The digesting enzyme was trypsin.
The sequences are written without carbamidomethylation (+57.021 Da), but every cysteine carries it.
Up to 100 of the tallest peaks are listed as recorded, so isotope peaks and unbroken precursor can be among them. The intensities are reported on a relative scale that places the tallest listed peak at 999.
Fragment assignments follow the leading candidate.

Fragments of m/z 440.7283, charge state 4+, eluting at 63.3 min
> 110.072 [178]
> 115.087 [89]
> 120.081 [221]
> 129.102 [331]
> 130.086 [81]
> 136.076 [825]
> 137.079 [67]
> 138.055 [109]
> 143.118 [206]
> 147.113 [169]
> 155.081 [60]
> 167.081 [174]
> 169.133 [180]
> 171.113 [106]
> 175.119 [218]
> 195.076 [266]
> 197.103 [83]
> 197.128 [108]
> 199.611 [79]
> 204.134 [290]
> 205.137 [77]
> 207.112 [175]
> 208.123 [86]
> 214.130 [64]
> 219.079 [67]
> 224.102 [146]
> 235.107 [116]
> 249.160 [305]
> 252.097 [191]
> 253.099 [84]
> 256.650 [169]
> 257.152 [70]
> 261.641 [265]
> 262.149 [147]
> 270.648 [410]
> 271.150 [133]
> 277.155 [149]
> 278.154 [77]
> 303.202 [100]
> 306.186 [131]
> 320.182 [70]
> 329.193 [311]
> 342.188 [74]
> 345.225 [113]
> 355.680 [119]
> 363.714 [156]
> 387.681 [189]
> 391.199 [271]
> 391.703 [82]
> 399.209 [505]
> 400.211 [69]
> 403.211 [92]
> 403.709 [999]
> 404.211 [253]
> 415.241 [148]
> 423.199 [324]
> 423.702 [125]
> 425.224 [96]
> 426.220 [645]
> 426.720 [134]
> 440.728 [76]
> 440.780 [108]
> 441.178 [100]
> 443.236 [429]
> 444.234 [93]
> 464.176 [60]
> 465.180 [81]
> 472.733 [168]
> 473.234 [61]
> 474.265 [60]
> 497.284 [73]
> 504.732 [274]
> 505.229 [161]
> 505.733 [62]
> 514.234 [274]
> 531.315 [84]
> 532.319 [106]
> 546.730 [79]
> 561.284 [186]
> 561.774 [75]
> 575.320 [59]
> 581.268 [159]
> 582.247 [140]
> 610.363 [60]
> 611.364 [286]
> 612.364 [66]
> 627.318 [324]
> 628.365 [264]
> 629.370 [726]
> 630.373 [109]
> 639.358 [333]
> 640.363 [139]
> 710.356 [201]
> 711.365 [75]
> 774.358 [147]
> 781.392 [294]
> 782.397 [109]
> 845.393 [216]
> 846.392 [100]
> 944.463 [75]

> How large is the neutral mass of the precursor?
1758.884 Da [(m/z − 1.00728) × 4].

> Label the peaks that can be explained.
- 175.12: y(1) +R
- 262.15: y(2) +S
- 399.21: y(3) +H
- 514.23: y(4) +D
- 627.32: y(5) +L
- 774.36: y(6) +M(ox)
- 387.68: y(6)++
- 845.39: y(7) +A
- 423.20: y(7)++
- 504.73: y(8)++ +Y
- 214.13: b(2) +GR
- 342.19: b(3) +Q
- 443.24: b(4) +T
- 270.65: b(5)++ +P
- 639.36: b(6) +V
- 320.18: b(6)++
- 710.36: y(6)-CH4SO
- 355.68: y(6)-CH4SO++
- 781.39: y(7)-CH4SO
- 391.20: y(7)-CH4SO++
- 944.46: y(8)-CH4SO
- 472.73: y(8)-CH4SO++
- 197.10: b(2)-NH3
- 425.22: b(4)-H2O
- 261.64: b(5)-H2O++
- 415.24: a(4)
- 611.36: a(6)
- 440.73: precursor++++
- 110.07: immonium H
- 136.08: immonium Y
- 137.08: immonium Y 13C
- 271.15: b(5)++ 13C
- 391.70: y(7)-CH4SO++ 13C
- 400.21: y(3) 13C
- 423.70: y(7)++ 13C
- 473.23: y(8)-CH4SO++ 13C
- 505.23: y(8)++ 13C
- 505.73: y(8)++ 13C2
- 612.36: a(6) 13C
- 640.36: b(6) 13C
- 711.37: y(6)-CH4SO 13C
- 782.40: y(7)-CH4SO 13C
- 846.39: y(7) 13C

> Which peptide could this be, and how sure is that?
GRQTPVLYAM(ox)LDHSR [0.99]